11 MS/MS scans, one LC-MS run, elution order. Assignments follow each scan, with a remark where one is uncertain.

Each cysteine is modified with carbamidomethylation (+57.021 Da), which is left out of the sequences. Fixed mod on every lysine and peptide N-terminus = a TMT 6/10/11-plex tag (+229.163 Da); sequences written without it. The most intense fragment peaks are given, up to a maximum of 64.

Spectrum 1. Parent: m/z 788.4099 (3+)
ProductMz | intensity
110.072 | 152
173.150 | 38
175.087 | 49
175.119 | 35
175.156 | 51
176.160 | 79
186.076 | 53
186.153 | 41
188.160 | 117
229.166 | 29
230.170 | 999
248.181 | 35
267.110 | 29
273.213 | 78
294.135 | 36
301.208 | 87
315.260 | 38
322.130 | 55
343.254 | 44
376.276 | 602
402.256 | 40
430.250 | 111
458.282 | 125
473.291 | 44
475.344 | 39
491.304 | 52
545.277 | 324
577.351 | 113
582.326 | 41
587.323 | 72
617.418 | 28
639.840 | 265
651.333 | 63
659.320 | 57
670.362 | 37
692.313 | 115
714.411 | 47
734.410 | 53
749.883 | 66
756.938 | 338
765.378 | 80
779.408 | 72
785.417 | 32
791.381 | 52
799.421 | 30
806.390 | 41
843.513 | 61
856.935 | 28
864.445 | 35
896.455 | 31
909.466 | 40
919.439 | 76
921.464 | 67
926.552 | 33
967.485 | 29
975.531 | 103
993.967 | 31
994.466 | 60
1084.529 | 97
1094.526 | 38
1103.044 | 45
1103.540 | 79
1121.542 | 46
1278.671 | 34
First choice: AEDNFKDYGVNCDK isolated at M+1
Posterior probability: 0.90
Monoisotopic mass: 2361.1879 Da
Bond coverage: 13 of 13
Protein: Transcription elongation factor A protein 3 (Tcea3, P23881)
Measured neutral mass: 2362.208 Da (M+1 peak)
Matched peaks:
y1 376.276
y2 491.304
y3 651.333
y4 765.378
y5 864.445
y6 921.464
y7 1084.529
y11++ 909.466
b1 301.208
b2 430.250
b3 545.277
b4 659.320
b5 806.390
b6++ 582.326
b7 1278.671
b7++ 639.840
b9++ 749.883
b10++ 799.421
b13++ 993.967
y2-H2O 473.291
a1 273.213
a2 402.256
intact tag 230.170
b13++ isotope 994.466

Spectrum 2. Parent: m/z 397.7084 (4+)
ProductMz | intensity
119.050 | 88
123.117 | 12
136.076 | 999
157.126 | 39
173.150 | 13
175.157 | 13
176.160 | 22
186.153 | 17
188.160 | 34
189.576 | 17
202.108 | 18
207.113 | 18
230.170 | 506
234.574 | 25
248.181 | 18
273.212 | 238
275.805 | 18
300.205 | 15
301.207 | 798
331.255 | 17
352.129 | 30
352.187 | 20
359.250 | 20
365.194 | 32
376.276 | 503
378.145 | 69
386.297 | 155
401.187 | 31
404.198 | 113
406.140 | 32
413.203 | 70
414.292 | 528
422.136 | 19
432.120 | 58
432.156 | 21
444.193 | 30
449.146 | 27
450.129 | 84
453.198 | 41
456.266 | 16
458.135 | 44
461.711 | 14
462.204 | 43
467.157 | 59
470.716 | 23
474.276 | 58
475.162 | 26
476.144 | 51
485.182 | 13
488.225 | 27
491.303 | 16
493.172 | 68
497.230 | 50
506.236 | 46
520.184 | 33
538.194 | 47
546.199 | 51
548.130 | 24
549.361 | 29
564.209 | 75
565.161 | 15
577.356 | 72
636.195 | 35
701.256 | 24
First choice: ALYADAAPGDK + a calcium ion in place of two protons (+37.947 Da) (site open)
Posterior probability: 0.90
Protein: Isoform 2 of Sarcalumenin (Srl, Q7TQ48-1)
Measured neutral mass: 1586.804 Da
Matched peaks:
y1 376.276
y2 491.303
y7++ 470.716
y8++ 506.236
b1 301.207
b2 414.292
b3 577.356
y1-NH3 359.250
y2-NH3 474.276
y7-H2O++ 461.711
y7-NH3++ 462.204
y8-H2O++ 497.230
a1 273.212
a2 386.297
a3 549.361
Y immonium 136.076
intact tag 230.170

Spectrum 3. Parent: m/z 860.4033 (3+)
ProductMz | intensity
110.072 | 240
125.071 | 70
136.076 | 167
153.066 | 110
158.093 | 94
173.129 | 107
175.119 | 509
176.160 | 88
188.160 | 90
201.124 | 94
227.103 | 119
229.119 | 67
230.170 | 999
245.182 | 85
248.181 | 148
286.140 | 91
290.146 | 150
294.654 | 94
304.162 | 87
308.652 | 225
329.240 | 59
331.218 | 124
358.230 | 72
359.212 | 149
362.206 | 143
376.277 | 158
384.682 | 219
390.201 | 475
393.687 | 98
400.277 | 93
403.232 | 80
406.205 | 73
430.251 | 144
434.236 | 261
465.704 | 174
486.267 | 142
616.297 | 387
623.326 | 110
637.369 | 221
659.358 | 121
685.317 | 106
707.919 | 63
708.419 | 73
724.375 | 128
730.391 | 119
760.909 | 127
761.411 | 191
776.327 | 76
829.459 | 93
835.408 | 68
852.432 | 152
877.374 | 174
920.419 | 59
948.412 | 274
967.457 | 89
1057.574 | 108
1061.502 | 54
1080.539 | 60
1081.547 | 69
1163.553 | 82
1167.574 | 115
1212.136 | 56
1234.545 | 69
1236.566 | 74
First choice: CPECTAIDGLSLDQTHM(+15.99)VER isolated at M+2
Posterior probability: 0.80
Next best: CPECTAIDGLSLDQ(+0.98)THM(+15.99)VER isolated at M+1 (0.10)
Protein: Exostosin-2 (Ext2, P70428)
Measured neutral mass: 2578.188 Da (M+2 peak)
Matched peaks for the leading candidate:
y1 175.119
y2 304.162
y3 403.232
b1 390.201
b3 616.297
b4 776.327
b5 877.374
b6 948.412
b7 1061.502
y1-NH3 158.093
y4-CH4SO 486.267
y5-CH4SO 623.326
y6-CH4SO 724.375
y7-CH4SO 852.432
y8-CH4SO 967.457
y9-CH4SO 1080.539
y10-CH4SO 1167.574
a1 362.206
a6 920.419
int(IDG) 286.140
H immonium 110.072
intact tag 230.170
y9-CH4SO isotope 1081.547

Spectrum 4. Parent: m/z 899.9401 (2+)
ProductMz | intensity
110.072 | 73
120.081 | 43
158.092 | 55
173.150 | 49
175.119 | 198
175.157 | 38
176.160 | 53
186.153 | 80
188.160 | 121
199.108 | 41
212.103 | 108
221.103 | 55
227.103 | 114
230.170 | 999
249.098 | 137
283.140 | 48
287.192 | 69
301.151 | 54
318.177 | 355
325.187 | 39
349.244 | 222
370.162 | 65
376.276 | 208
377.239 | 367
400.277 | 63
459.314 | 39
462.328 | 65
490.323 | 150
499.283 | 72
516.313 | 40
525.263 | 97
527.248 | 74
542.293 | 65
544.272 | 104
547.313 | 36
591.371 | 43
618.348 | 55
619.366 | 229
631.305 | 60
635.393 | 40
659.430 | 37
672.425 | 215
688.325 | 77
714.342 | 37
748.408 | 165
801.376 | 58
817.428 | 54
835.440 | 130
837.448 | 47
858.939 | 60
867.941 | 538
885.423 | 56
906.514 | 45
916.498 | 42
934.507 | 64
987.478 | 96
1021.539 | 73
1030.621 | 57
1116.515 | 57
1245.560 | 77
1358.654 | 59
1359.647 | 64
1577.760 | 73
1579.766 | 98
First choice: FLEESVSM(+15.99)SPEE(+14.02)R
Posterior probability: 0.90
Monoisotopic mass: 1797.8658 Da
Bond coverage: 11 of 12
Measured neutral mass: 1797.866 Da
Matched peaks:
y1 175.119
y2 318.177
y4 544.272
y5 631.305
b1 377.239
b2 490.323
b3 619.366
b4 748.408
b5 835.440
b6 934.507
b7 1021.539
y1-NH3 158.092
y2-NH3 301.151
y4-NH3 527.248
y6-CH4SO 714.342
y7-CH4SO 801.376
y9-CH4SO 987.478
y10-CH4SO 1116.515
y11-CH4SO 1245.560
b5-H2O 817.428
b6-H2O 916.498
a1 349.244
a2 462.328
a3 591.371
a6 906.514
precursor-CH4SO++ 867.941
int(PEE(+14.02)) 370.162
F immonium 120.081
intact tag 230.170

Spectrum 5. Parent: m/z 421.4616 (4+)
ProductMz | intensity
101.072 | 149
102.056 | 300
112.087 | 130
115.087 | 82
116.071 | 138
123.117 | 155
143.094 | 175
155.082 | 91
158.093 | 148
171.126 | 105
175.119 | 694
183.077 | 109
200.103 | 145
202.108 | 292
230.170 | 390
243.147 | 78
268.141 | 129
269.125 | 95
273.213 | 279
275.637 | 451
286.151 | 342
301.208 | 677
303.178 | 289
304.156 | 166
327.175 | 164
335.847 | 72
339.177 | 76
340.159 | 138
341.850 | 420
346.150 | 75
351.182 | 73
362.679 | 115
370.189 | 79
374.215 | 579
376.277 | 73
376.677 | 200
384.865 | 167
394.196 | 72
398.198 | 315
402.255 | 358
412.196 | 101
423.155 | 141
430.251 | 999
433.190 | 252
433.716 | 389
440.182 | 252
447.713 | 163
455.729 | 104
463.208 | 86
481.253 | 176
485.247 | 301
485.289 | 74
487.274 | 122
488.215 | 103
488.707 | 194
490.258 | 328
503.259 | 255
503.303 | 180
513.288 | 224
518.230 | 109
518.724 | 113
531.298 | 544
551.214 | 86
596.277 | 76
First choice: AETVQAALEEAQR with a calcium ion in place of two protons (+37.947 Da) (unlocalised)
Posterior probability: 0.90
Protein: Laminin subunit beta-2 (Lamb2, Q61292)
Measured neutral mass: 1681.817 Da
Matched peaks:
y1 175.119
y2 303.178
y3 374.215
y4 503.259
y8++ 463.208
b1 301.208
b2 430.251
b3 531.298
y1-NH3 158.093
y2-NH3 286.151
y4-H2O 485.247
y9-H2O++ 518.230
y9-NH3++ 518.724
b3-H2O 513.288
a1 273.213
a2 402.255
a3 503.303
int(QA) 200.103
int(AALE(+37.95)) 423.155
Q immonium 101.072
E immonium 102.056
R-NH3 immonium 112.087
intact tag 230.170

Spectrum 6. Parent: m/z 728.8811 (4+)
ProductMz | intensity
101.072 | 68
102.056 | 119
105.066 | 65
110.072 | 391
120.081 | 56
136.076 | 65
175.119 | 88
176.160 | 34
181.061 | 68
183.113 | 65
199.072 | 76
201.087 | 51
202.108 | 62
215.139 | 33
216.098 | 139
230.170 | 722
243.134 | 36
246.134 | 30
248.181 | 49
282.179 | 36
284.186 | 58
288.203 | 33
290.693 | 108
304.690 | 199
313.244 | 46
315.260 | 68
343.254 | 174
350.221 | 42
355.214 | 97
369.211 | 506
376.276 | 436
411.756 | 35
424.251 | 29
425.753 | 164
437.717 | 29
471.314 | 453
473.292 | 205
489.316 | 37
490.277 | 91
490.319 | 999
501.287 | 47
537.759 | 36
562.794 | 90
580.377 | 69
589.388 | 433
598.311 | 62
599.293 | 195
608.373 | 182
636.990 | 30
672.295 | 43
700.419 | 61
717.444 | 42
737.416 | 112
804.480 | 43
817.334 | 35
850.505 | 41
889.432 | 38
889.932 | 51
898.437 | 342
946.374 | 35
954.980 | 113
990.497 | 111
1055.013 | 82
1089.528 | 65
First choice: none found
Measured neutral mass: 2911.495 Da

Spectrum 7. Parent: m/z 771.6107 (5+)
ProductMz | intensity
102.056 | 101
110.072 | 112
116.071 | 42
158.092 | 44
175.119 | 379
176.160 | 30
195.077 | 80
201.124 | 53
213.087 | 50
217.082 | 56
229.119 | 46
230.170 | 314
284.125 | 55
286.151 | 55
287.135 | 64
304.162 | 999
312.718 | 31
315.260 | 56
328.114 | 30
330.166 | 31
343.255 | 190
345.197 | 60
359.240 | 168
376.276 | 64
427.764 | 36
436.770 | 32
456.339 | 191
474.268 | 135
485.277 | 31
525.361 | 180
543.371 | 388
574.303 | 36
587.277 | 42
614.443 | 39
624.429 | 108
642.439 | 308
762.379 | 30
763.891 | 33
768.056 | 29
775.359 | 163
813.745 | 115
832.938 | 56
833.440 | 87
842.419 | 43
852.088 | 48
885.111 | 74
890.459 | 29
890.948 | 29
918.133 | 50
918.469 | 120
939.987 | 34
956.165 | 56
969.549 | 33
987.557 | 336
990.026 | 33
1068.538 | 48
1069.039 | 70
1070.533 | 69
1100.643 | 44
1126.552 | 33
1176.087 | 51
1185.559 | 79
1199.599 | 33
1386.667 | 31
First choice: LISVETDIVVDHYKEEKFEDTSPADER isolated at M+2
Posterior probability: 0.99
Monoisotopic mass: 3851.0085 Da
Bond coverage: 15 of 26
Protein: Heat shock protein 75 kDa, mitochondrial (Trap1, Q9CQN1)
Measured neutral mass: 3853.017 Da (M+2 peak)
Matched peaks:
y1 175.119
y2 304.162
y5 587.277
y7 775.359
y11++ 762.379
y15+++ 768.056
y16+++ 813.745
y17+++ 852.088
y18+++ 885.111
y19+++ 918.133
b1 343.255
b2 456.339
b3 543.371
b4 642.439
b7 987.557
b8 1100.643
y1-NH3 158.092
y2-H2O 286.151
y2-NH3 287.135
b3-H2O 525.361
b4-H2O 624.429
b7-H2O 969.549
a1 315.260
a4 614.443
int(IS) 201.124
int(TD) 217.082
int(VE) 229.119
int(PAD) 284.125
int(VET) 330.166
E immonium 102.056
H immonium 110.072
intact tag 230.170
y19+++ isotope 918.469

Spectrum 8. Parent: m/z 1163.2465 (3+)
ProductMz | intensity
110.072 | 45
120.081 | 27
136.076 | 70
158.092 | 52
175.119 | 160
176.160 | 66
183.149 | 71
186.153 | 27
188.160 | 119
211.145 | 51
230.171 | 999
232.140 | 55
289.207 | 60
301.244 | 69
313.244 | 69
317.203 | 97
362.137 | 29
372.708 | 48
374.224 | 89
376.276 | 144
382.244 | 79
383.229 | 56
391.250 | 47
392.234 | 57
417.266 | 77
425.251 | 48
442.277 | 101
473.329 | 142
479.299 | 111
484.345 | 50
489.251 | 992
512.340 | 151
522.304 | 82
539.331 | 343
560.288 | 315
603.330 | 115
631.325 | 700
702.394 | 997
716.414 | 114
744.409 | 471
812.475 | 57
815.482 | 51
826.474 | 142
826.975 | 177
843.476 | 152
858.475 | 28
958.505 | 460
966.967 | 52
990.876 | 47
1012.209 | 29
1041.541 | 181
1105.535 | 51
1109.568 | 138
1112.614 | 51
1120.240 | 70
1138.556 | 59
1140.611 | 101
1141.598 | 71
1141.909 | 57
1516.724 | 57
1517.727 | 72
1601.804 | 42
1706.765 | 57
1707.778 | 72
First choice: none found
Measured neutral mass: 3486.718 Da

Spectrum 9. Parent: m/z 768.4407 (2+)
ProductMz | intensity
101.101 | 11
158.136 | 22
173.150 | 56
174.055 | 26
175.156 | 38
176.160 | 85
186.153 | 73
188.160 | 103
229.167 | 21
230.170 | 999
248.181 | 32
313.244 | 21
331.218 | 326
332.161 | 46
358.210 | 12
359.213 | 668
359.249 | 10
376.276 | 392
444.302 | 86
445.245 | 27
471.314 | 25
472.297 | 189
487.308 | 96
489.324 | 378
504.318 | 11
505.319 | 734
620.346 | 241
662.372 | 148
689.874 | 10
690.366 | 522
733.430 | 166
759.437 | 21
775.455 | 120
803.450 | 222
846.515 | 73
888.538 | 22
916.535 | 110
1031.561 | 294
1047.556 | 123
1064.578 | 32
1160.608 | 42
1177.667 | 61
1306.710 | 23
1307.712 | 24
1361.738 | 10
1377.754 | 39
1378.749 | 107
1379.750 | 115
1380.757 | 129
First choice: ELW(+31.99)IIDEK
Posterior probability: 0.90
Monoisotopic mass: 1534.8649 Da
Bond coverage: 7 of 7
Protein: Electron transfer flavoprotein-ubiquinone oxidoreductase, mitochondrial (Etfdh, Q921G7)
Measured neutral mass: 1534.867 Da
Matched peaks:
y1 376.276
y2 505.319
y3 620.346
y4 733.430
y5 846.515
y6 1064.578
y7 1177.667
b1 359.213
b2 472.297
b3 690.366
b4 803.450
b5 916.535
b6 1031.561
b7 1160.608
y1-NH3 359.249
y2-H2O 487.308
y4-H2O++ 358.210
y6-NH3 1047.556
a1 331.218
a2 444.302
a3 662.372
a4 775.455
a5 888.538
precursor-H2O++ 759.437
int(LW(+31.99)) 332.161
int(LW(+31.99)I) 445.245
intact tag 230.170

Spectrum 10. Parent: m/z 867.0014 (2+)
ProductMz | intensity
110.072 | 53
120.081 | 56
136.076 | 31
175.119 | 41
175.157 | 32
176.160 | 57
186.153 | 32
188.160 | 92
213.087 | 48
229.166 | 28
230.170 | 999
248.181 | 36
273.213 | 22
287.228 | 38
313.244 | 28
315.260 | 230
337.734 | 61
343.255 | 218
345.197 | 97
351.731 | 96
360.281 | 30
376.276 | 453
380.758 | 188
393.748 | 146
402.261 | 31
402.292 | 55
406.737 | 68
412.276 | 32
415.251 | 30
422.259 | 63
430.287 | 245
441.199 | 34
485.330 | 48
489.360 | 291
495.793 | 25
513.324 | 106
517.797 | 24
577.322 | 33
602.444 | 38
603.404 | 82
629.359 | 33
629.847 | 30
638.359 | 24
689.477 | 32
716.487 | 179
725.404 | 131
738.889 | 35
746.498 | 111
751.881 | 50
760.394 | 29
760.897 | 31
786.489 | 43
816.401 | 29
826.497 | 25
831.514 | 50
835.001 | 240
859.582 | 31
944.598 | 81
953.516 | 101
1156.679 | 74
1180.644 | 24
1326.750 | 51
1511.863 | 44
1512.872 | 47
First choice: no reliable match
Measured neutral mass: 1731.988 Da

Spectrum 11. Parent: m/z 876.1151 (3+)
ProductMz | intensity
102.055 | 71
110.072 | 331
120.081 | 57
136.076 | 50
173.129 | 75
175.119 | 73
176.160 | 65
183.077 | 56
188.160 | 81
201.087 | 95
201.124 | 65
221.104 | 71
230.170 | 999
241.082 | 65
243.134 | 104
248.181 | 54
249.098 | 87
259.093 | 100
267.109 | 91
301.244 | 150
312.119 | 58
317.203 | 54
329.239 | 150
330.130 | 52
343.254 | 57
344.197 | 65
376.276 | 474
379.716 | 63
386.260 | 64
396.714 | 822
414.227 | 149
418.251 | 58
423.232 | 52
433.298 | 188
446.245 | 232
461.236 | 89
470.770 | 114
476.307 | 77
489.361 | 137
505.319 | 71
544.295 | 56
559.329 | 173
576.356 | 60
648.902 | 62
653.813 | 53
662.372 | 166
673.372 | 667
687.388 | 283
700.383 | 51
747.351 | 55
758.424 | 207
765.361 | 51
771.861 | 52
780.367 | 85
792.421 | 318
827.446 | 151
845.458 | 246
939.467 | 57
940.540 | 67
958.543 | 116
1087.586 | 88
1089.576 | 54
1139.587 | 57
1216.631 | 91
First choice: SELQASLEEAEASLEHE(-18.01)EGK
Posterior probability: 0.45
Next best: SELQASLEEAEASLEHEE(-18.01)GK (0.45)
Protein: Myosin-4 (Myh4, Q5SX39)
Measured neutral mass: 2625.323 Da
Matched peaks for the leading candidate:
y1 376.276
y2 433.298
y4 673.372
y6 939.467
y8 1139.587
b1 317.203
b2 446.245
b3 559.329
b4 687.388
b5 758.424
b6 845.458
b7 958.543
b8 1087.586
b9 1216.631
y5-H2O 792.421
y5-H2O++ 396.714
y6-H2O++ 461.236
b6-H2O 827.446
b7-H2O 940.540
a2 418.251
int(SL-CO) 173.129
int(EA-H2O) 183.077
int(EA) 201.087
int(SL) 201.124
int(HE(-18.01)-CO) 221.104
int(E(-18.01)E) 241.082
int(EL) 243.134
int(HE(-18.01)) 249.098
int(EE) 259.093
int(EH) 267.109
int(EEA-H2O) 312.119
int(EEA) 330.130
E immonium 102.055
H immonium 110.072
intact tag 230.170

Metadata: The sample derives from Mus musculus. Sample details: strain: C57BL/6 background; material: tibialis anterior muscle; health: mixed: healthy and Duchenne muscular dystrophy models; time: 16 weeks of age; multiplexed genotypes: wild type, mdx, mdx52 (3 mice each); fraction: IEF fraction 30. Proteins were subjected to digestion with trypsin. Acquired on Q Exactive with HCD.